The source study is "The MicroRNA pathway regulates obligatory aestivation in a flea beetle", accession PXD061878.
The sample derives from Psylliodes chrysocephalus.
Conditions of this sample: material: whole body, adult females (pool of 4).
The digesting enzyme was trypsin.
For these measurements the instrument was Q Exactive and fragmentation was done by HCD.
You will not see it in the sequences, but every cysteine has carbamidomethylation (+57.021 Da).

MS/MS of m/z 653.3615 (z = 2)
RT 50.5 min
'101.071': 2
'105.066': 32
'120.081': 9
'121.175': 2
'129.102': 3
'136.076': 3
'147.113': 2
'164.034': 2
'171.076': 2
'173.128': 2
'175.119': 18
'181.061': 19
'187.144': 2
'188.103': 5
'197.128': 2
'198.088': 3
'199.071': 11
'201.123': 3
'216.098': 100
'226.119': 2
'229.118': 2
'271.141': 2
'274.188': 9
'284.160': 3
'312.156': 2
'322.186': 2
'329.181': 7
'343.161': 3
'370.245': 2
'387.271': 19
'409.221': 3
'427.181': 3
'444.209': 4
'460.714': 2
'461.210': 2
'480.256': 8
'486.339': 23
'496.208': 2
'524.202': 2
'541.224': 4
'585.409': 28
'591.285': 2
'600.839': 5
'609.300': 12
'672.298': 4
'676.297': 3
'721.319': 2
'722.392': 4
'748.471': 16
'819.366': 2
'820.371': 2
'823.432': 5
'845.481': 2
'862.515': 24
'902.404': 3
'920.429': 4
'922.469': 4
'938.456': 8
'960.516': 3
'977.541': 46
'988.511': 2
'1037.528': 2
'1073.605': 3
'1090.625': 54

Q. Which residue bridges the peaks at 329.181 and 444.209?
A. For a gap of 115.028, the match is aspartate (D), with residue mass 115.027.

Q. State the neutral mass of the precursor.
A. (m/z − 1.00728) × 2 = 1304.708 Da.

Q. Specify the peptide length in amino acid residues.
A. Residues: 11.

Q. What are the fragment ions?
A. 175.119 [y1], 274.188 [y2], 387.271 [y3], 486.339 [y4], 585.409 [y5], 748.471 [y6], 862.515 [y7], 977.541 [y8], 1090.625 [y9], 216.098 [b2], 329.181 [b3], 444.209 [b4], 721.319 [b6], 370.245 [y3-NH3], 845.481 [y7-NH3], 960.516 [y8-NH3], 1073.605 [y9-NH3], 600.839 [y10-H2O^2+], 198.088 [b2-H2O], 199.071 [b2-NH3], 312.156 [b3-NH3], 427.181 [b4-NH3], 541.224 [b5-NH3], 188.103 [a2], 201.123 [internal LD-CO], 229.118 [internal LD], 343.161 [internal LDN], 101.071 [immonium Q], 136.076 [immonium Y]

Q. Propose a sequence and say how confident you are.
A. SQLDNYVVLVR
Est. probability: 99%

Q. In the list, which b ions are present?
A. b2, b3, b4 and b6.

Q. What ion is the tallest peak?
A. The ion observed at m/z 216.098 is b2. It represents the first 2 residues (SQ), charge 1+.

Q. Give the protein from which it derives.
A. Vitellogenin (PSYICH_LOCUS4678, A0A9P0GB72), residues 1511 to 1521.